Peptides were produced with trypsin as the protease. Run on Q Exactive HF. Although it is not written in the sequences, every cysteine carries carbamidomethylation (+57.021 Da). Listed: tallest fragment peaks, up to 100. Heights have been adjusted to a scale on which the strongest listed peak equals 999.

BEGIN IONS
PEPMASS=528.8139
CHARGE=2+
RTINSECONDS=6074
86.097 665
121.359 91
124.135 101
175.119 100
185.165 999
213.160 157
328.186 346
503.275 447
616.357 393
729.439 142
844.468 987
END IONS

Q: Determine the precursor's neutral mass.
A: 1055.613 Da, found by subtracting 1.00728 from the m/z and multiplying the difference by 2.

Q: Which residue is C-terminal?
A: Arginine (R).

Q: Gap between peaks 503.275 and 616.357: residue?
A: Observed 113.082, residue mass 113.084, matched to leucine or isoleucine (L/I).

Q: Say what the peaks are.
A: y1 +R (175.119), y4 +AAW (503.275), y5 +I (616.357), y6 +L (729.439), y7 +D (844.468), b2 +VI (213.160), b3 +D (328.186), a2 (185.165), immonium L/I (86.097)

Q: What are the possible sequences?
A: VIDLIAAWR
Confidence in the match: secure, 99%
Not ruled out: none

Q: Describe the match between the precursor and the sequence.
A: The error is +0.5 ppm relative to the theoretical m/z of 528.8137.

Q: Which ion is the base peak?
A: At m/z 185.165: a2, corresponding to the first 2 residues (VI), charge 1+, minus CO.

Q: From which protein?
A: Large exoprotein (MLI01_13910, A0A4Y4B4D8, Microbacterium maritypicum), residues 104 to 112.

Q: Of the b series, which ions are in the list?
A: b2 and b3.